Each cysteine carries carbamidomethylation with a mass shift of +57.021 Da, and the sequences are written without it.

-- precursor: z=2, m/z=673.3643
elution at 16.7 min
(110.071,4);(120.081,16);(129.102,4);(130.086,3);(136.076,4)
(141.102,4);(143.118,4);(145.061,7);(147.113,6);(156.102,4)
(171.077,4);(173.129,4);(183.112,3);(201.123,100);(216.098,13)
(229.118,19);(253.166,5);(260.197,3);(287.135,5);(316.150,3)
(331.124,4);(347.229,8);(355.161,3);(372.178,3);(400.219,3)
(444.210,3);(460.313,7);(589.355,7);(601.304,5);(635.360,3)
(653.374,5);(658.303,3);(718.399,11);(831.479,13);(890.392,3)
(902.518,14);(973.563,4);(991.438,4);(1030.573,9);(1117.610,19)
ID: DISGAALEELSLK
Probability: 99%
Mods: none
Chemical formula: C58H100N14O22
Precursor error: +0.3 ppm
Explained intensity: 76%
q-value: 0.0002
Assigned peaks: 147.113: y1 | 260.197: y2 | 347.229: y3 | 460.313: y4 | 589.355: y5 | 718.399: y6 | 831.479: y7 | 902.518: y8 | 973.563: y9 | 1030.573: y10 | 1117.610: y11 | 229.118: b2 | 316.150: b3 | 444.210: b5 | 129.102: y1-H2O | 130.086: y1-NH3 | 355.161: b4-H2O | 201.123: a2 | 145.061: int SG | 216.098: int SGA | 287.135: int SGAA | 372.178: int LEE

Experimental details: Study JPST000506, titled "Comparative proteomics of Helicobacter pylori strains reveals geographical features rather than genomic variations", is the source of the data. Sample conditions: organism: Helicobacter pylori. Protein digestion was performed with trypsin.